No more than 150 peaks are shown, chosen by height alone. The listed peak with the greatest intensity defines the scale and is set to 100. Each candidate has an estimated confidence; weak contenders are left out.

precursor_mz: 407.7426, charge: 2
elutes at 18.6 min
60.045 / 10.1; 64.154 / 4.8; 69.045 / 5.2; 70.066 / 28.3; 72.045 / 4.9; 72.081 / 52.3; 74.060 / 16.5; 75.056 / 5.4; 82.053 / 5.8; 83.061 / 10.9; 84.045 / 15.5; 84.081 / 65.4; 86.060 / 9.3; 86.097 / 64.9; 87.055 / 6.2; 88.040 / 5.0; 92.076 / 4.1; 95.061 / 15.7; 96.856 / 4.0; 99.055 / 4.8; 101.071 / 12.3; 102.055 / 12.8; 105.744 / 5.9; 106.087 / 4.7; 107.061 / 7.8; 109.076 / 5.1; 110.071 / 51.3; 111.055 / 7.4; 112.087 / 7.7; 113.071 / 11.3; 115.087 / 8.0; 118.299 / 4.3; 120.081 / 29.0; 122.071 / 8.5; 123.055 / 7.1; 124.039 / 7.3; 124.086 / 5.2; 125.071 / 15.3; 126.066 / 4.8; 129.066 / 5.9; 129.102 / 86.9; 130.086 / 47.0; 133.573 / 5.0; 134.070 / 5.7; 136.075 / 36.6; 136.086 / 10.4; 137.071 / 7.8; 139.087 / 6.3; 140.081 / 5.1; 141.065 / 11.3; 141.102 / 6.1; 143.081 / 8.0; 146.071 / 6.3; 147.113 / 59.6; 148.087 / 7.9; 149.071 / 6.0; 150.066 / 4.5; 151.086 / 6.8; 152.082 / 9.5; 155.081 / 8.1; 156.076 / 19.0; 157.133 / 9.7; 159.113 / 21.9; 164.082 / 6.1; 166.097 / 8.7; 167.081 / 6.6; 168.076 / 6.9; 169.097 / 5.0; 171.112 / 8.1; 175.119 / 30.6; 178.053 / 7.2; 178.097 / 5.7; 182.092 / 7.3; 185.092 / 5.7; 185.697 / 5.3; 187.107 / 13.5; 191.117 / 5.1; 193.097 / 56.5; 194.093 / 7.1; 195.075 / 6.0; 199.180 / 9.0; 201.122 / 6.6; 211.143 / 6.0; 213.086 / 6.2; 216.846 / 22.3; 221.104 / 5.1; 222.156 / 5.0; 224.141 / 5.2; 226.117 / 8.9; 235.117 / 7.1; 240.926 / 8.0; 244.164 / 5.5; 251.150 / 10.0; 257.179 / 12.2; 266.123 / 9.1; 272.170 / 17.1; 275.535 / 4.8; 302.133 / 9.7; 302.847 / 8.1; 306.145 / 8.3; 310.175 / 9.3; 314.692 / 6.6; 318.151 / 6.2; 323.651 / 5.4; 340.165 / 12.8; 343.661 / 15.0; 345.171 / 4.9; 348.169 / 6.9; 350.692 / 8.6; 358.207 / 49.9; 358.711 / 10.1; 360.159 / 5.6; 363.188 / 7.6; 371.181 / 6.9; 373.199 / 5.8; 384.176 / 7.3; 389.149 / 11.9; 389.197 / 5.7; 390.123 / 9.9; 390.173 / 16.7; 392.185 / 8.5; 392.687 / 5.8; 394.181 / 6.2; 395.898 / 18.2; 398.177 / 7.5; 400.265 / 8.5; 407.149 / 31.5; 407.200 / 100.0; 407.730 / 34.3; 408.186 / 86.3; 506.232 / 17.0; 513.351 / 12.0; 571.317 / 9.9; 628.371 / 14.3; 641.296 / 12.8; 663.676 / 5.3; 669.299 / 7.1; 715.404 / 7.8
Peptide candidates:
1) VSDLKPR (confidence 85%)
2) VSEVKPR (confidence 10%)
PTMs: none; Chemical formula: C35H63N11O11; Monoisotopic mass: 813.4709 Da; Precursor mass error: -0.3 ppm; Explained intensity: 23%; Backbone bonds with an ion: 6 of 6; Species: Mus musculus; Stretches of unproven order: none
Matched peaks, taking the likeliest candidate: 175.119: y1 +R, 272.170: y2 +P, 400.265: y3 +K, 513.351: y4 +L, 257.179: y4²⁺, 628.371: y5 +D, 314.692: y5²⁺, 715.404: y6 +S, 358.207: y6²⁺, 187.107: b2 +VS, 302.133: b3 +D, 169.097: b2-H2O, 159.113: a2, 60.045: Imm-S, 70.066: Imm-P, 72.081: Imm-V, 84.081: Imm-K-NH3, 86.097: Imm-L/I, 88.040: Imm-D, 112.087: Imm-R-NH3, 358.711: y6²⁺ 13C

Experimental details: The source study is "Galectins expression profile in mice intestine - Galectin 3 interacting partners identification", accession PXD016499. The sample was sourced from Mus musculus. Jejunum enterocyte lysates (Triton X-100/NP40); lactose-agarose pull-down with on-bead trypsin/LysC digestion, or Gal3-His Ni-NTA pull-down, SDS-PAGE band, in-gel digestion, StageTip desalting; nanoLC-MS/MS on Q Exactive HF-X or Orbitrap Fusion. Experimental condition: strain: C57BL/6; material: jejunum enterocytes. Proteolysis: trypsin. Which fragmentation method? HCD.